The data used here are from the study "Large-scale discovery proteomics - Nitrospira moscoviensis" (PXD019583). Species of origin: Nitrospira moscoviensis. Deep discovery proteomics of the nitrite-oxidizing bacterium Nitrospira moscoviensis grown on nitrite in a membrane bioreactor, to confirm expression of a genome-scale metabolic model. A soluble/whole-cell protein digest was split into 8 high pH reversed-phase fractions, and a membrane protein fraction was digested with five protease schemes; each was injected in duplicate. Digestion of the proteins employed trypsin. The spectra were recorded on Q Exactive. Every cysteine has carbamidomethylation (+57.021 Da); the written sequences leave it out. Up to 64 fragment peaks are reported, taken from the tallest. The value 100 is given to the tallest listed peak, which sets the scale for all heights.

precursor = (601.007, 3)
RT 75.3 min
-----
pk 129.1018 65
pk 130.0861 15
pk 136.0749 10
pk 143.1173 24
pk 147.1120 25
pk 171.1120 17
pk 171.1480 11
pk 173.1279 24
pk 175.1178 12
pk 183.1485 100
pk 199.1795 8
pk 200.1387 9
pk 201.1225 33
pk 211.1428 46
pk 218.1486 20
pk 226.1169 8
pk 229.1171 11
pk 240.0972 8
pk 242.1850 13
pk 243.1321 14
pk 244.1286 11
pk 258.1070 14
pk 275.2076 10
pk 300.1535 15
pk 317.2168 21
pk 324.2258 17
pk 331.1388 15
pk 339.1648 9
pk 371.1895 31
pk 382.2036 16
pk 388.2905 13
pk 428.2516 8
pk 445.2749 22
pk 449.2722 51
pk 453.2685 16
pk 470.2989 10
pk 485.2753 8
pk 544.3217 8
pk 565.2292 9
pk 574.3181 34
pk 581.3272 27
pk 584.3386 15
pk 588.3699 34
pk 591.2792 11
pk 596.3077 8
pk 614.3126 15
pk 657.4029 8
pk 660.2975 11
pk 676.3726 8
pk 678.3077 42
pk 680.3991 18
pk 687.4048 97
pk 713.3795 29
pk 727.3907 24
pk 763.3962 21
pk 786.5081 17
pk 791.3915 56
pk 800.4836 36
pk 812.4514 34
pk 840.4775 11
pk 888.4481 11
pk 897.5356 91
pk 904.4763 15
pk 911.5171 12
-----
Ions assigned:
m/z 147.11: y1
m/z 218.15: y2
m/z 317.22: y3
m/z 445.27: y4
m/z 574.32: y5
m/z 687.40: y6
m/z 800.48: y7
m/z 897.54: y8
m/z 449.27: y8^2
m/z 201.12: b2
m/z 678.31: b6
m/z 791.39: b7
m/z 904.48: b8
m/z 129.10: y1-H2O
m/z 130.09: y1-NH3
m/z 200.14: y2-H2O
m/z 428.25: y4-NH3
m/z 371.19: b4-CH4SO
m/z 614.31: b6-CH4SO
m/z 660.30: b6-H2O
m/z 727.39: b7-CH4SO
m/z 840.48: b8-CH4SO
m/z 173.13: a2
m/z 763.40: a7
m/z 143.12: VA-CO internal
m/z 171.11: VA internal
m/z 183.15: LP-CO internal
m/z 211.14: LP internal
m/z 229.12: DL internal
m/z 240.10: EQ-H2O internal
m/z 243.13: LE internal
m/z 244.13: KD internal
m/z 258.11: EQ internal
m/z 324.23: LLP internal
m/z 453.27: PILE internal
m/z 581.33: PILEQ internal
m/z 680.40: PILEQV internal
Suggested sequence: ISSM(ox)KDLLPILEQVAK (0.99)
Explained intensity: 75%
Bond coverage: 11 of 15
Protein match: Chaperonin GroEL (groEL, A0A0K2G9S5)
Residues: 226-241
Taxon: Nitrospira moscoviensis
Order taken from the database: I1-S2, S3-D6